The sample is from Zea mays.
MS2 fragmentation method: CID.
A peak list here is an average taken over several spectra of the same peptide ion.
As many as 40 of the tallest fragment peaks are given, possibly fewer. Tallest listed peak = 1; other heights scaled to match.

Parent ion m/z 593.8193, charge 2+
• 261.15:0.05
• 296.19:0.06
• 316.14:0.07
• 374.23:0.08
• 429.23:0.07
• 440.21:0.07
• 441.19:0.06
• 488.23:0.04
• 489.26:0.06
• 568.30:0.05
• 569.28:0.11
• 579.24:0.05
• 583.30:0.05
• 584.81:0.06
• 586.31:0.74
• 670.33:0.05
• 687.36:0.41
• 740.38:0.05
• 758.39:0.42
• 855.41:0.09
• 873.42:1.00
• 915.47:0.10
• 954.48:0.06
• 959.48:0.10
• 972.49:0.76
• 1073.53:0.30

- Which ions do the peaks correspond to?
  873.42,y8
972.49,y9
586.31,y5
758.39,y7
687.36,y6
1073.53,y10
569.28,y5-NH3
855.41,y8-H2O
374.23,y3
316.14,TVD internal
440.21,PDLN internal
429.23,b4
954.48,y9-H2O
584.81,parent-H2O++
296.19,b3-H2O
489.26,y4
583.30,b6-H2O
568.30,y5-H2O
740.38,y7-H2O
261.15,y2
670.33,y6-NH3

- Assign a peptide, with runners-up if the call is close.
  - ITVDATPDLNK - 0.99

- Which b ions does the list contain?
  b4.

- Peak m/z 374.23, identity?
  It is y3 at m/z 374.23: the last 3 residues (LNK), charge 1+.

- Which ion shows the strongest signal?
  Assignment for m/z 873.42: y8, i.e. the last 8 residues (DATPDLNK), charge 1+.